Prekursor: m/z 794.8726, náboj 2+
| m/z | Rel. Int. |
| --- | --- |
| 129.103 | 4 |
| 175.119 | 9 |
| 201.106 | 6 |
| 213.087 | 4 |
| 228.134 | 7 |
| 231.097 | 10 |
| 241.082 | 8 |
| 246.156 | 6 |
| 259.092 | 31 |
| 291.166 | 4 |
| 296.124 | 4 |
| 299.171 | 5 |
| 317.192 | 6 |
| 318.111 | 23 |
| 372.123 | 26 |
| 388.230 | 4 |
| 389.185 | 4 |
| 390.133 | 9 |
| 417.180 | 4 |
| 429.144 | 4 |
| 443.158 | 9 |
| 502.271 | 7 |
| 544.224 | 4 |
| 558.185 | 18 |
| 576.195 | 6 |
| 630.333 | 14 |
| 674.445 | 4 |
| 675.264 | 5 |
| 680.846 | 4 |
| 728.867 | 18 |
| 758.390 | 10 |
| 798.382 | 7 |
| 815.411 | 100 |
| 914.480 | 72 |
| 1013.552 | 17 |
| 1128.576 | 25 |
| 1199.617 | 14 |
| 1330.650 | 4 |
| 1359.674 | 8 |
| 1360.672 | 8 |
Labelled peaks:
mz,ion
175.119,y1
231.097,a2
241.082,b2-H2O
246.156,y2
259.092,b2
317.192,y3
318.111,int. MAD
372.123,b3-H2O
388.230,y4
390.133,b3
417.180,int. MADV
443.158,b4-H2O
502.271,y5
558.185,b5-H2O
576.195,b5
630.333,y6
675.264,b6
758.390,y7
798.382,y8-NH3
815.411,y8
914.480,y9
1013.552,y10
1128.576,y11
1199.617,y12
1330.650,y13
Putative peptide: EEMADVVGQQNAAAR (99%)
Calculated monoisotopic mass: 1587.7311 Da; Error: -0.3 ppm; Share of listed intensity explained: 84%; Bond coverage: 13 of 14; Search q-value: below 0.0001; Neutral mass: 1587.731 Da; Order not fixed by the main ion series: none

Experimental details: Digestion: trypsin. MS/MS acquired on Q Exactive.